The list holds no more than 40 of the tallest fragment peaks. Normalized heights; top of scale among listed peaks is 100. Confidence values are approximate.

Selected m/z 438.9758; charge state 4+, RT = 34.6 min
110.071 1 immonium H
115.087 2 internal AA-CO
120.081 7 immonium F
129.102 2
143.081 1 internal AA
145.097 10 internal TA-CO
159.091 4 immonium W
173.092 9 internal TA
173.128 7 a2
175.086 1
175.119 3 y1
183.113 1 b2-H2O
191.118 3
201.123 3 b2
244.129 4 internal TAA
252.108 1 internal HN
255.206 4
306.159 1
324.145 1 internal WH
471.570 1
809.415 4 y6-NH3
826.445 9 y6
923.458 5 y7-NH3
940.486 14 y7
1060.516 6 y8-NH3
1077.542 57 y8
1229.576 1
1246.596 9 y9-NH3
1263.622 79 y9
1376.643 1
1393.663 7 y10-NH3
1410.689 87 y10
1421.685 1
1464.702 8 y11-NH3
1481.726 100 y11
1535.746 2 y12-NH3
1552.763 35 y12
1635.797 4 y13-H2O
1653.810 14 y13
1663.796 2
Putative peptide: VTAAFWHNPRNHFR
Probability correct: 0.99
Mods: none; Monoisotopic mass: 1751.8757 Da; Precursor error: -0.9 ppm; Explained intensity: 97%; Bonds covered: 9 of 13; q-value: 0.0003

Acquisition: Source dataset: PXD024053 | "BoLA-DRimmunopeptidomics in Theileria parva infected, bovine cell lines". In terms of species, the sample is from Bos taurus. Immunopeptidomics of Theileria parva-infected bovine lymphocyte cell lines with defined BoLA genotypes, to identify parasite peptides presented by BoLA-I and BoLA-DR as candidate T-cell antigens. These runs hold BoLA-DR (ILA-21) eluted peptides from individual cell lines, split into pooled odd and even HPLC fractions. Protease treatment was omitted before the peptides were measured.